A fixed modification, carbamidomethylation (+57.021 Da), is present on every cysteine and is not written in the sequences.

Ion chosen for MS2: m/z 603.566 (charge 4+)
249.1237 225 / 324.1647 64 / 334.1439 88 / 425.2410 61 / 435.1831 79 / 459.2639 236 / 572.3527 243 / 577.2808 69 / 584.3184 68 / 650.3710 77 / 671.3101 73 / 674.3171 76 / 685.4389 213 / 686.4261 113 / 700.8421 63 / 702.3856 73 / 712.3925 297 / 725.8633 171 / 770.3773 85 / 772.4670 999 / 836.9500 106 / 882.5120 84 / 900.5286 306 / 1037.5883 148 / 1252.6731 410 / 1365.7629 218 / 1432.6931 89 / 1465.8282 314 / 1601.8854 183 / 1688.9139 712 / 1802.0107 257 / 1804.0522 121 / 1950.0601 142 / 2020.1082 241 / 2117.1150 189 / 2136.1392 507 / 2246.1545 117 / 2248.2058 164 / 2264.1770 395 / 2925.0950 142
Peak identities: 772.4670: y(7); 1688.9139: y(15); 1252.6731: y(11); 2264.1770: y(20); 900.5286: y(8); 712.3925: y(19)+++; 1802.0107: y(16); 572.3527: y(5); 2020.1082: y(18); 459.2639: y(4); 249.1237: a(2); 1365.7629: y(12); 685.4389: y(6); 2117.1150: y(19)-H2O; 1601.8854: y(14); 1037.5883: y(9); 2246.1545: y(20)-H2O; 882.5120: y(8)-H2O; 650.3710: y(17)+++; 324.1647: int. SHV
Putative peptide: FEN[+0.9840]AFLSHVISQHQSLLGNIR
P(correct): 80%
Could also be: FENAFLSHVISQHQSLLGNIR via the M+1 peak 5%
Neutral mass: 2410.235 Da

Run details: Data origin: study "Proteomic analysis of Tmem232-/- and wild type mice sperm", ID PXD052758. Species sampled: Mus musculus. Sample conditions: material: sperm from caudal epididymis; time: 8 weeks old; multiplexed genotypes: Tmem232 knockout and wild type. Enzymatic digestion was performed using trypsin. Spectra were acquired on timsTOF Pro. Note that fragments of known charge are reported as if singly charged.